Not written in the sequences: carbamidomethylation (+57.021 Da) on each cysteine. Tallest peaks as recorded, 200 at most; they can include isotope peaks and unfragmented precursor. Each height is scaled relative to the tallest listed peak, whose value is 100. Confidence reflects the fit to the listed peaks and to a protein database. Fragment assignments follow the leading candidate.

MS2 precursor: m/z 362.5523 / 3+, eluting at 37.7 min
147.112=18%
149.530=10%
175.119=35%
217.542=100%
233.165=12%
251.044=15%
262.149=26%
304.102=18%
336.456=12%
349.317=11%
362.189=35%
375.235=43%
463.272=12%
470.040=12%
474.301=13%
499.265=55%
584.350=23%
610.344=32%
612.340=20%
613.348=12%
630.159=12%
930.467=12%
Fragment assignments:
ion	m/z
b4+	499.265
y3+	375.235
y1+	175.119
y2+	262.149
a5+	584.350
b5+	612.340
y4+	474.301
b5+ isotope	613.348
Rank 1: DRINIVLSR
Confidence: 0.99
Lower-ranked matches: none close
Chemical formula: C46H84N16O14
Monoisotopic mass: 1084.6353 Da
Mass error: -0.2 ppm
Observed mass: 1084.635 Da
Stretches of unproven order: D1-N4

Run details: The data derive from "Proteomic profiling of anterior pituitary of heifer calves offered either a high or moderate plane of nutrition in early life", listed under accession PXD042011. Biological source: Bos taurus. The study asks how an enhanced plane of nutrition in early life affects the anterior pituitary proteome of heifer calves. Calves were fed a high or moderate plane of nutrition from 3 to 21 weeks of age. Anterior pituitary tissue was then harvested for label-free proteomics. Sample conditions: material: anterior pituitary; treatment: high plane of nutrition; time: 21 weeks of age. Digestion: trypsin. Spectra were recorded on Q Exactive HF using HCD fragmentation.